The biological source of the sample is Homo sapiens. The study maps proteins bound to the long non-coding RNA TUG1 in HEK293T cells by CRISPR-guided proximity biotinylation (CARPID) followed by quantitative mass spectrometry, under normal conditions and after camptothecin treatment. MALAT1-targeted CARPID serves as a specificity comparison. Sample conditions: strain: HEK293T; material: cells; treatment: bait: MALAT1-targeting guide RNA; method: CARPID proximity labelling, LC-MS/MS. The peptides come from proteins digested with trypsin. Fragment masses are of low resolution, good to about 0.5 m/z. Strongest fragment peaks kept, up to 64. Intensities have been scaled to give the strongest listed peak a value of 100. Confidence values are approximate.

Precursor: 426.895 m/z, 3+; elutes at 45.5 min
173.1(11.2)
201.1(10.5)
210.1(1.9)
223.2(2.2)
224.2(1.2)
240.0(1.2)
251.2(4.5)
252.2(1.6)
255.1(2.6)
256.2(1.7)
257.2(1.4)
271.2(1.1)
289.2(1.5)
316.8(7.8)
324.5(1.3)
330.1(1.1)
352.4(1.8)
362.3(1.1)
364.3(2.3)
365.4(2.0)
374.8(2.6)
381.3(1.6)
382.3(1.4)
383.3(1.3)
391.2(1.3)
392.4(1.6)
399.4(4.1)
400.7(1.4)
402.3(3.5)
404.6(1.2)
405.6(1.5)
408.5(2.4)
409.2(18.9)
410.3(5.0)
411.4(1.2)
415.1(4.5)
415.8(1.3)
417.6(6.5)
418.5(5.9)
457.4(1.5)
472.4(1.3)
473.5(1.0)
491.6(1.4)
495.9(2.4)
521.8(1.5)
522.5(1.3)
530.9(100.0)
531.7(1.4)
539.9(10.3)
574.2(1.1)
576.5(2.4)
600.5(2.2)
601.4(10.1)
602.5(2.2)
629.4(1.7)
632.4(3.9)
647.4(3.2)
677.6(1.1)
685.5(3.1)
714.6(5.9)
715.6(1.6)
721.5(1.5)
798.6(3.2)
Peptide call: SIFDIATELNR [0.99]
Modifications: none; Theoretical neutral mass: 1277.6616 Da; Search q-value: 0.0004; From protein: Lipoamide acyltransferase component of branched-chain alpha-keto acid dehydrogenase complex, mitochondrial (DBT, P11182); Residues: 366-376; Taxon: Homo sapiens; Neutral mass: 1277.663 Da
Marked peaks:
| m/z | ion |
|---|---|
| 402.3 | y3 |
| 632.4 | y5 |
| 316.8 | y5++ |
| 539.9 | y9++ |
| 201.1 | b2 |
| 576.5 | b5 |
| 647.4 | b6 |
| 374.8 | b7++ |
| 495.9 | b9++ |
| 685.5 | y6-H2O |
| 173.1 | a2 |
| 530.9 | y9-H2O++ or y4 |